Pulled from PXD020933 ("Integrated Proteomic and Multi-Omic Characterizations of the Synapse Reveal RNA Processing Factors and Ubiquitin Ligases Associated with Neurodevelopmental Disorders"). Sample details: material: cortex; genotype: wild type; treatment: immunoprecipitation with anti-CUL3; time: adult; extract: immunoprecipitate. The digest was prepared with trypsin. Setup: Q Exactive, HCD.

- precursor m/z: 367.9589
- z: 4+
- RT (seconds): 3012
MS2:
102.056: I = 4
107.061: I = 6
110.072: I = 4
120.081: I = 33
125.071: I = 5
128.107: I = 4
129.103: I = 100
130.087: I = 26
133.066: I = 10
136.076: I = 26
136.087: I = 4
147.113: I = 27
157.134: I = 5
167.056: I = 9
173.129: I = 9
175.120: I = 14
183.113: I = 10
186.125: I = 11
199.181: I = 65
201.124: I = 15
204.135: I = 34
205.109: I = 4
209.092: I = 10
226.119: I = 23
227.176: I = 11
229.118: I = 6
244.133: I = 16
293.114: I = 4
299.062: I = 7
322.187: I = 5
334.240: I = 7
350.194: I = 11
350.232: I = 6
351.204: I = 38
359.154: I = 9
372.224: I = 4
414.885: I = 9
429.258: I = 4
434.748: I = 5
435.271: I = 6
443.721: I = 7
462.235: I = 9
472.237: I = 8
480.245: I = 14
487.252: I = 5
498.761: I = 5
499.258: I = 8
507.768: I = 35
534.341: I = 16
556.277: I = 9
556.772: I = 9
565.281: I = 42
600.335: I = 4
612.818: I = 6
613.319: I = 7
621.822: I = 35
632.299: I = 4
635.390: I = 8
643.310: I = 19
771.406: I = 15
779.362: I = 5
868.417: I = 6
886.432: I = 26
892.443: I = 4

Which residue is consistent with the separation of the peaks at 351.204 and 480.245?
The gap amounts to 129.041; the matching residue is glutamine (Q) with deamidation at residue mass 129.043.

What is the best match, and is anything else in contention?
LILDKDKYQ(deam)FGK (prob. 99%)

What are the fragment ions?
120.081  immonium F
129.103  y1-H2O+
130.087  y1-NH3+
136.076  immonium Y
147.113  y1+
186.125  y2-H2O+
199.181  a2+
201.124  LD-CO internal
204.135  y2+
227.176  b2+
229.118  LD internal
293.114  YQ(deam) internal
351.204  y3+
359.154  DKD internal
372.224  KDK internal
414.885  y10+++
443.721  y7++
462.235  y4-H2O+
480.245  y4+
487.252  DKDK internal
498.761  y8-H2O++
499.258  y8-NH3++
507.768  y8++
556.277  y9-H2O++
556.772  y9-NH3++
565.281  y9++
612.818  y10-H2O++
613.319  y10-H2O++ isotope
621.822  y10++
643.310  y5+
771.406  y6+
868.417  y7-H2O+
886.432  y7+

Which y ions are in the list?
y1, y2, y3, y4, y5, y6, y7, y8, y9 and y10.

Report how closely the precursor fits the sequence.
Theoretical m/z 367.9566; mass error +6.2 ppm.